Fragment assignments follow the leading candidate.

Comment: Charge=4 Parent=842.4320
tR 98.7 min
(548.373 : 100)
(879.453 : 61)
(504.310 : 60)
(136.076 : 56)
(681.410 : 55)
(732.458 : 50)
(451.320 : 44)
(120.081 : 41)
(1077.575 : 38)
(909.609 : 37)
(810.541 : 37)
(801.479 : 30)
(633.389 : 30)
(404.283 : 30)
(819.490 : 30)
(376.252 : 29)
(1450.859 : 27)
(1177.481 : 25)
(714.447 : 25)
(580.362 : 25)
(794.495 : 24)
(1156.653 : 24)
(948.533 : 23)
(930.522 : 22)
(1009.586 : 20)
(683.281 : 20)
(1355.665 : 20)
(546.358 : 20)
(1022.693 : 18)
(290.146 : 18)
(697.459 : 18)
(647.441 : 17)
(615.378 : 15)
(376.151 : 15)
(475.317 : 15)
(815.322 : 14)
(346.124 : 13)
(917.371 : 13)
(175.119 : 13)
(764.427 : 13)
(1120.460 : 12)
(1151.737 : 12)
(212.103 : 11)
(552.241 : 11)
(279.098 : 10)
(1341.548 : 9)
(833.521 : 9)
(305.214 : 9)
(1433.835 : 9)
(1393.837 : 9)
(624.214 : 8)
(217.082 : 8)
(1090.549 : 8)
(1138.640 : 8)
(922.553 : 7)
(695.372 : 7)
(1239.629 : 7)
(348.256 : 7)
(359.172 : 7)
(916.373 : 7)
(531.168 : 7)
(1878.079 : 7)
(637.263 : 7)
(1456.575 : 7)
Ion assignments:
mz,ion
451.320,y1 +K(+304.21)
580.362,y2 +E
681.410,y3 +T
794.495,y4 +L
922.553,y5 +Q
1009.586,y6 +S
1156.653,y7 +F
376.252,b1 +(+304.21)-A
475.317,b2 +V
546.358,b3 +A
633.389,b4 +S
732.458,b5 +V
819.490,b6 +S
948.533,b7 +E
1077.575,b8 +E
1355.665,b10 +YD
1138.640,y7-H2O
615.378,b4-H2O
714.447,b5-H2O
801.479,b6-H2O
930.522,b7-H2O
348.256,a1
217.082,internal-SE
279.098,internal-YD
346.124,internal-SEE
120.081,imm F
136.076,imm Y
305.214,whole tag
Assignment: (+304.21)-AVASVSEEYDLLDDGGDAVFSQLTEK(+304.21)
Reliability: 0.99
Alternative assignments: none
Calculated mass: 3365.7012 Da
Precursor error: -0.7 ppm
Share of listed intensity explained: 50%
Bonds covered: 16 of 25
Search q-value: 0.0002
Source protein: 3'-5' RNA helicase YTHDC2 (Ythdc2, A0A8I5ZKH1)
Species: Rattus norvegicus
Order not shown by the fragments: Y9-D10, L11-V19

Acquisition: Sample: Rattus norvegicus. Recorded for this sample: material: hippocampus; time: aged (70 weeks old at start); tmt mix: ethanol gavage and water gavage rats; fraction: 16. Digestion protease: trypsin. The data come from Q Exactive HF.